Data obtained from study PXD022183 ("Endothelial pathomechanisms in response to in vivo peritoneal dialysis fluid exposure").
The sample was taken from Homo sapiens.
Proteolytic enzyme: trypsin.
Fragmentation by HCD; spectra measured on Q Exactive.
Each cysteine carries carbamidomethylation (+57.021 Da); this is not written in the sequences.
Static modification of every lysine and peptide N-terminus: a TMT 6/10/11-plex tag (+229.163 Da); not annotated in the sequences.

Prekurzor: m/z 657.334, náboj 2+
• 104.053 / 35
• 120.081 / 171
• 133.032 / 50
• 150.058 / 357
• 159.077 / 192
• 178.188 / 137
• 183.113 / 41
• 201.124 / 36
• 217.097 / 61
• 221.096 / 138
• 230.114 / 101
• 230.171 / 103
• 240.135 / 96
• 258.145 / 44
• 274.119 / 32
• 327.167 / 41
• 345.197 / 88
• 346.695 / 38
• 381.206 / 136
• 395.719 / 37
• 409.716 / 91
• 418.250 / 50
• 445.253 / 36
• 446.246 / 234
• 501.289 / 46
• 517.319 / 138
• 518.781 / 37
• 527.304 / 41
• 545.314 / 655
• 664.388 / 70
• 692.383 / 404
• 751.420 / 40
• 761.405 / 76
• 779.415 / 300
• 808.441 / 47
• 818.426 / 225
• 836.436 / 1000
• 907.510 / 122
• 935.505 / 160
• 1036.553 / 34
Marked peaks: 150.06 y1 | 221.10 y2 | 345.20 b1 | 446.25 b2 | 545.31 b3 | 692.38 b4 | 779.42 b5 | 836.44 b6 | 935.51 b7 | 1036.55 b8 | 527.30 b3-H2O | 761.41 b5-H2O | 818.43 b6-H2O | 418.25 a2 | 517.32 a3 | 664.39 a4 | 751.42 a5 | 808.44 a6 | 907.51 a7 | 159.08 internal-TG | 183.11 internal-TV-H2O | 201.12 internal-TV | 230.11 internal-TGA | 240.14 internal-GVT-H2O | 258.15 internal-GVT | 104.05 M immonium | 120.08 F immonium | 230.17 intact tag
Potential peptides:
  DTVFSGVTGAM | 99%
PTMs: only the fixed ones
Cleavages seen: 10 of 10
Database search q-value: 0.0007
From protein: Perilipin-4 (PLIN4, Q96Q06)
Protein's organism: Homo sapiens